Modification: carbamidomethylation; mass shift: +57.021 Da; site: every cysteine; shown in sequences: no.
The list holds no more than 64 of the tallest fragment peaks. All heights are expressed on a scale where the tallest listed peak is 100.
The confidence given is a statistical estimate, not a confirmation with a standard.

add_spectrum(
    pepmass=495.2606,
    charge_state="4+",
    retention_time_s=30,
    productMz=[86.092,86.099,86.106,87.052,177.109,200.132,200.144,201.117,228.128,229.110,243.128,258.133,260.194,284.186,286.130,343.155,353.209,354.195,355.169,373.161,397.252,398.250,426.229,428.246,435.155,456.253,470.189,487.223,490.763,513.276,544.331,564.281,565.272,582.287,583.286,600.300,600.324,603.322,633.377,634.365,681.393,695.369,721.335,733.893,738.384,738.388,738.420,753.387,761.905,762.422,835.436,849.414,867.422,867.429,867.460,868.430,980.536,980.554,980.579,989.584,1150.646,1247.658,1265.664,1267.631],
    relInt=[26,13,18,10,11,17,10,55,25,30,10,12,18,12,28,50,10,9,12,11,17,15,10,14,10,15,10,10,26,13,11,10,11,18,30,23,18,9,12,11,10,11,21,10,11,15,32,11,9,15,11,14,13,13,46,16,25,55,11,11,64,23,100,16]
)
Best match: DLNIGSIDGIIEGHFHLK
How sure: 99%
Elemental formula: C89H140N24O27 | Theoretical neutral mass: 1977.0320 Da | Bonds covered: 12 of 17 | Neutral mass: 1977.013 Da
Annotation: 260.194 y2; 343.155 b3; 397.252 y3; 456.253 b4; 490.763 y8²⁺; 513.276 b5; 544.331 y4; 582.287 b6-H2O; 600.300 b6; 681.393 y5; 695.369 b7-H2O; 753.387 y14-NH3²⁺; 761.905 y14²⁺; 867.422 b9-H2O; 867.460 y7; 980.536 y8; 1150.646 y10; 1247.658 y11-H2O; 1265.664 y11

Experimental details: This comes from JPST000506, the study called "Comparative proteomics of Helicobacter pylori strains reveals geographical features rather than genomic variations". Sample conditions: organism: Helicobacter pylori. Digestion enzyme: trypsin.